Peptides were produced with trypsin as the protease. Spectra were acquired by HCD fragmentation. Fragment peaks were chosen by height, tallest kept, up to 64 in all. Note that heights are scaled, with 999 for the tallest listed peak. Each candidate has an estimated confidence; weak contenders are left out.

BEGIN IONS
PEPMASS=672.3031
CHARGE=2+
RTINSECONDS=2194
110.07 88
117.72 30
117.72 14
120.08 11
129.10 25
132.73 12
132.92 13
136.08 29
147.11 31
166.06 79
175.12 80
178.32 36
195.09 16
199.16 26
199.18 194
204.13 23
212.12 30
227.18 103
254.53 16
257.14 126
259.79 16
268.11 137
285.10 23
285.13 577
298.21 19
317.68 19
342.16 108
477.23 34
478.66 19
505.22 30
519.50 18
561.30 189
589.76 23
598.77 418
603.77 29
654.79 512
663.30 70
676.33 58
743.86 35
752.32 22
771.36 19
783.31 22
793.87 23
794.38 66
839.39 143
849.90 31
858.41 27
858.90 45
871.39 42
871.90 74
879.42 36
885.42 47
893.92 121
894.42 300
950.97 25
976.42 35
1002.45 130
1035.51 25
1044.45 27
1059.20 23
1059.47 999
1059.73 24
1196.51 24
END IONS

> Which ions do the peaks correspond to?
y1 +R: 175.12
y5: 561.30
y6 +D: 676.33
y7 +Y: 839.39
y8 +Y: 1002.45
y9 +G: 1059.47
y10^2 +H: 598.77
b2 +FH: 285.13
b3 +G: 342.16
b4 +Y: 505.22
b6 +YD: 783.31
y10-18^2: 589.76
a2: 257.14
a4: 477.23
precursor-18^2: 663.30
HG internal: 195.09
immonium H: 110.07
immonium F: 120.08
immonium Y: 136.08

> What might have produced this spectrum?
#1 FHGYYDGTIDR (secure)

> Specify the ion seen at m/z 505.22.
m/z 505.22 is b4: the first 4 residues (FHGY), charge 1+.

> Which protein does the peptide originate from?
U3 snoRNP-associated protein Rrp5 (Rt10032_c05g2215, A0A511KCU5, Rhodotorula toruloides), residues 405 to 415; it is shared, with other genes numbering 3.